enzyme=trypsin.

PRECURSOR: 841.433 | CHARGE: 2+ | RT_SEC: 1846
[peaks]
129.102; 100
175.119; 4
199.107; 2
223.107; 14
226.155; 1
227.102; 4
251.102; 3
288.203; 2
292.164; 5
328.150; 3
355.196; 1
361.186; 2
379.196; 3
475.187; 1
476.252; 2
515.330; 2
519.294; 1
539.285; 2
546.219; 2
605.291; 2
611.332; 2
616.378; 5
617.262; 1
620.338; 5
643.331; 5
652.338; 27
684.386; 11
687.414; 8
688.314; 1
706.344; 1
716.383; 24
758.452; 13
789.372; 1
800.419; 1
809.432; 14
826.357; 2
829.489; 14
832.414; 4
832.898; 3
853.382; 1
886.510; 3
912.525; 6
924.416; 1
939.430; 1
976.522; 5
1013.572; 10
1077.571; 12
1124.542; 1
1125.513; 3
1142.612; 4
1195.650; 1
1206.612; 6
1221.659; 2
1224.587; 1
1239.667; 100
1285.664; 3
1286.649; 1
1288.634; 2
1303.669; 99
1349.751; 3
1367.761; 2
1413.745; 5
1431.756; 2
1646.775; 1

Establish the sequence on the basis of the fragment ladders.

Converting the precursor at m/z 841.433 (2+) to neutral mass gives 1680.851 Da.

The y ions, taken from the C-terminus, build up from water plus a proton (19.018):
y1 175.119: +156.101 = R
y2 288.203: +113.084 = L/I
y4 515.330: +227.127 = a mass that would fit A + R, or L/I + N, or Q + V
y5 616.378: +101.048 = T
y6 687.414: +71.036 = A
y7 758.452: +71.038 = A
y8 829.489: +71.037 = A
y9 976.522: +147.033 = M(+15.99)
y10 1077.571: +101.049 = T
y11 1206.612: +129.041 = E
y12 1303.669: +97.057 = P
y13 1431.756: +128.087 = K
Remainder from the last y ion to MH+: 250.10 = a mass that would fit S + Y

From the N-terminus, the b series, with one proton (1.007) as its origin:
b2 251.102: +250.095 = a mass that would fit S + Y
b3 379.196: +128.094 = K
b4 476.252: +97.056 = P
b5 605.291: +129.039 = E
b6 706.344: +101.053 = T
b7 853.382: +147.038 = M(+15.99)
b8 924.416: +71.034 = A

What the steps support is <250.095>KPETM(ox)AAAT<227.127>LR; they leave the rest open. Leu and Ile weigh the same, so both are written L.

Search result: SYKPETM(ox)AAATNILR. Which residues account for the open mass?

250.095 Da is SY, whose residues add up to 250.095.
227.127 Da is NI, whose residues add up to 227.127.
The peptide's calculated mass is 1680.851 Da.

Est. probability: 0.99
Annotation:
ion	m/z
y_1	175.119
internal PE-28	199.107
a_2	223.107
internal KP	226.155
internal PE	227.102
b_2	251.102
y_2	288.203
internal YK	292.164
internal PET	328.150
internal KPE	355.196
b_3-18	361.186
b_3	379.196
internal PETM(ox)	475.187
b_4	476.252
y_4	515.330
y_10^2	539.285
internal PETM(ox)A	546.219
b_5	605.291
y_5	616.378
internal PETM(ox)AA	617.262
y_12-64^2	620.338
y_12-18^2	643.331
y_12^2	652.338
y_13-64^2	684.386
y_6	687.414
b_6	706.344
y_13^2	716.383
y_7	758.452
b_7-64	789.372
precursor-64^2	809.432
y_8	829.489
b_7	853.382
y_9-64	912.525
b_8	924.416
y_9	976.522
y_10-64	1013.572
y_10	1077.571
y_11-64	1142.612
y_11	1206.612
y_12-64	1239.667
y_12-18	1285.664
y_12-17	1286.649
y_12	1303.669
y_13-64	1367.761
y_13-18	1413.745
y_13	1431.756